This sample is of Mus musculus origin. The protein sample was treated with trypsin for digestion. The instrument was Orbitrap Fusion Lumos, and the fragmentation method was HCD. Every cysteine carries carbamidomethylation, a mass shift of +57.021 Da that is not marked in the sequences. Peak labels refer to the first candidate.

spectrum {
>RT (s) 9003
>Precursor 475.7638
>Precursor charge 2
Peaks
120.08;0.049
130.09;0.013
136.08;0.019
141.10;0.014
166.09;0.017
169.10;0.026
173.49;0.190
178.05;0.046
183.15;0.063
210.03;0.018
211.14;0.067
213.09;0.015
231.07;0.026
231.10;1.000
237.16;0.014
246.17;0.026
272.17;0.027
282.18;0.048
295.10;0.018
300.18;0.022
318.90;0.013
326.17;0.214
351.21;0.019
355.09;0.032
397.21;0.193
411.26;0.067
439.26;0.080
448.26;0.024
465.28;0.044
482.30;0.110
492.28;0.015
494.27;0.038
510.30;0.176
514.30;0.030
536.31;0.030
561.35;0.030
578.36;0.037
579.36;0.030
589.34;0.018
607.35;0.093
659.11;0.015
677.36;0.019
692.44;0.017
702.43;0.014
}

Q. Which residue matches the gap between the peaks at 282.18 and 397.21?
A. The difference is 115.03, which corresponds to aspartate (D), residue mass 115.03.

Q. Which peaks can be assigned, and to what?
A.
| m/z | ion |
|---|---|
| 231.10 | y2 +PD |
| 169.10 | b2 +AP |
| 282.18 | b3 +L |
| 397.21 | b4 +D |
| 510.30 | b5 +I |
| 607.35 | b6 +P |
| 213.09 | y2-H2O |
| 326.17 | y3-H2O |
| 536.31 | y5-H2O |
| 492.28 | b5-H2O |
| 589.34 | b6-H2O |
| 702.43 | b7-H2O |
| 141.10 | a2 |
| 482.30 | a5 |
| 183.15 | internal PL-CO |
| 211.14 | internal PL |
| 439.26 | internal PLDI |

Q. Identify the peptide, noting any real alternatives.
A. {"APLDIPIPD": 0.99}

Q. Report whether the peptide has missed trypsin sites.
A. No missed cleavages.